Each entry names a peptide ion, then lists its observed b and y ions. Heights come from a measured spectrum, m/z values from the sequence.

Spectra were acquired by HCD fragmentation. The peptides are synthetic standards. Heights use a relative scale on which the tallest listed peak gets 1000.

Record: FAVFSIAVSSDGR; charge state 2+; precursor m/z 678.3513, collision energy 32
175.119(489) y1
219.113(856) b2
232.140(397) y2
318.181(375) b3
434.199(92) y4
521.231(431) y5
620.300(399) y6
691.337(1000) y7
804.421(373) y8
891.453(865) y9
1038.521(861) y10
1137.590(210) y11

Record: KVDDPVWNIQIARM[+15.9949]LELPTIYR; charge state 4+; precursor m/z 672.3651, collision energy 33
175.119(752) y1
325.187(373) y5++
343.198(87) b3
451.266(103) y3
458.225(342) b4
552.314(313) y4
555.277(194) b5
649.367(1000) y5
654.346(641) b6
654.361(641) y10++
689.879(154) y11++
690.370(225) b12++
746.421(410) y12++
762.451(224) y6
810.451(361) y13++
840.425(211) b7
841.938(117) b14++
866.993(211) y14++
898.480(140) b15++
924.014(130) y15++
954.468(276) b8
963.001(192) b16++

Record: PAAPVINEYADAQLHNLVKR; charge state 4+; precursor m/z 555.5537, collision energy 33
169.097(122) b2
175.119(162) y1
240.134(372) b3
303.214(67) y2
337.187(171) b4
360.221(5) y9+++
383.738(59) y6++
398.563(5) y10+++
402.282(59) y3
422.242(21) y11+++
436.255(1000) b5
440.280(65) y7++
476.597(17) y12+++
504.309(56) y8++
515.366(45) y4
539.828(338) y9++
549.340(319) b6
597.341(465) y10++
629.409(143) y5
632.860(933) y11++
663.382(102) b7
714.391(490) y12++
766.468(208) y6
778.913(148) y13++
792.425(96) b8
835.934(144) y14++
879.552(96) y7
892.476(10) y15++
955.488(6) b9
1007.611(35) y8
1078.648(24) y9
1193.675(20) y10
1264.712(13) y11
1427.775(5) y12

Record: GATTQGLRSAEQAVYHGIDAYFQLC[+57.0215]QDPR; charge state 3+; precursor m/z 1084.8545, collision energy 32
129.066(6) b2
175.119(63) y1
230.114(7) b3
272.172(1000) y2
387.199(6) y3
459.220(5) b5
515.257(6) y4
536.773(11) b11++
600.802(29) b12++
629.325(13) b7
636.321(59) b13++
675.288(25) y5
685.855(17) b14++
767.386(7) b15++
785.426(13) b8
788.372(24) y6
835.916(38) b16++
860.399(36) y14++
864.427(72) b17++
872.458(6) b9
916.431(25) y7
920.969(31) b18++
941.931(15) y15++
943.496(14) b10
978.482(77) b19++
1014.001(36) b20++
1063.499(43) y8
1072.538(28) b11
1155.534(10) y19++
1169.067(12) b22++
1200.597(15) b12
1226.562(30) y9
1233.096(14) b23++
1271.634(32) b13
1289.638(11) b24++
1297.599(43) y10
1370.702(67) b14
1412.626(50) y11
1525.710(14) y12
1533.766(70) b15
1582.732(60) y13
1670.824(8) b16
1719.791(10) y14

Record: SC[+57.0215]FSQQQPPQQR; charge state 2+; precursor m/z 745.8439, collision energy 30
175.119(59) y1
248.070(128) b2
395.138(39) b3
528.289(38) y4
625.342(1000) y5
753.400(147) y6
866.346(101) b7
881.459(172) y7
1009.517(51) y8
1096.549(98) y9
1243.618(45) y10

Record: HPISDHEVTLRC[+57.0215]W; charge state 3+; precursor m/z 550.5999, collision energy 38
205.097(115) y1
235.119(664) b2
275.635(126) b5++
344.164(806) b6++
348.203(56) b3
365.128(306) y2
368.184(8) y5++
408.685(442) b7++
435.235(38) b4
458.220(46) b8++
508.743(11) b9++
521.229(233) y3
550.262(850) b5
550.769(219) y8++
608.282(44) y9++
634.313(310) y4
651.798(156) y10++
687.321(148) b6
708.340(98) y11++
723.351(9) b12++
735.361(1000) y5
756.867(135) y12++
834.429(872) y6
915.432(15) b8
963.472(519) y7
1100.531(194) y8
1215.557(57) y9
1302.590(184) y10
1415.674(31) y11